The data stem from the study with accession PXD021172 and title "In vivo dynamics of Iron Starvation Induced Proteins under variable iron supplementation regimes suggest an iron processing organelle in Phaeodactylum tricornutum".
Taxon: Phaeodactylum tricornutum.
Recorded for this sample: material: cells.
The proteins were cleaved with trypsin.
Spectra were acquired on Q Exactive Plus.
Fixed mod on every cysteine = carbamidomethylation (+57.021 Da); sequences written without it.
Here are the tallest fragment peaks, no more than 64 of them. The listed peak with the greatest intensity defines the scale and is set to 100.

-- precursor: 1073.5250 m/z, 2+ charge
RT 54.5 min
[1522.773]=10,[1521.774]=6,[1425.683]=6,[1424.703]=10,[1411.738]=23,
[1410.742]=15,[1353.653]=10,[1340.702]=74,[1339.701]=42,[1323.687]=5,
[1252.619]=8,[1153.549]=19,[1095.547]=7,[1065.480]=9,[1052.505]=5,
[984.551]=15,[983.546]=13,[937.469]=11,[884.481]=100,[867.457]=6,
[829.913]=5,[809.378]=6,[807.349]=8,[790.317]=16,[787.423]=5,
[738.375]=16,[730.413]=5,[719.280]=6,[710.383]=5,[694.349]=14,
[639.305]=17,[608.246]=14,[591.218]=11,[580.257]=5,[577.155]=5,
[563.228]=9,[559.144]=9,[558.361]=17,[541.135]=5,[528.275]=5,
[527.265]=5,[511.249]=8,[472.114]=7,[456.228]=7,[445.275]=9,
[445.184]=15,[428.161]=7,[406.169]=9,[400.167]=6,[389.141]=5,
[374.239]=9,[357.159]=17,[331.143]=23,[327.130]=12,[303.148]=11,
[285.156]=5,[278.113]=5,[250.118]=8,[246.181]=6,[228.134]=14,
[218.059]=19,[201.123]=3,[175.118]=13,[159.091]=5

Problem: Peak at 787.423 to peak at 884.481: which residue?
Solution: A residue mass of 97.053, that of proline (P), matches the observed gap of 97.058.

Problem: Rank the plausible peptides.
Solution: CGINYQAPMQVPGGDLAQVK
Confidence in the match: 99%
Close rivals: -

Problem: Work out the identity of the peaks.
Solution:
b2: 218.059
IN internal: 228.134
y2: 246.181
NY-CO internal: 250.118
NY internal: 278.113
GIN internal: 285.156
a3: 303.148
PGGD internal: 327.130
b3: 331.143
PMQ internal: 357.159
y3: 374.239
NYQ internal: 406.169
b4-NH3: 428.161
b4: 445.184
y4: 445.275
PMQV internal: 456.228
PGGDLA internal: 511.249
y5: 558.361
a5: 580.257
b5-NH3: 591.218
b5: 608.246
b6-NH3: 719.280
y7: 730.413
y8: 787.423
b7-NH3: 790.317
b7: 807.349
y9-NH3: 867.457
y9: 884.481
y10: 983.546
y10 isotope: 984.551
y13: 1339.701
y14: 1410.742
y14 isotope: 1411.738
y15-NH3: 1521.774
y15-NH3 isotope: 1522.773

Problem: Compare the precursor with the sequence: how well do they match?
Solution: Calculation gives m/z 1073.5246, hence an error of +0.4 ppm.

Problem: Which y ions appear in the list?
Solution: y2, y3, y4, y5, y7, y8, y9, y10, y13 and y14.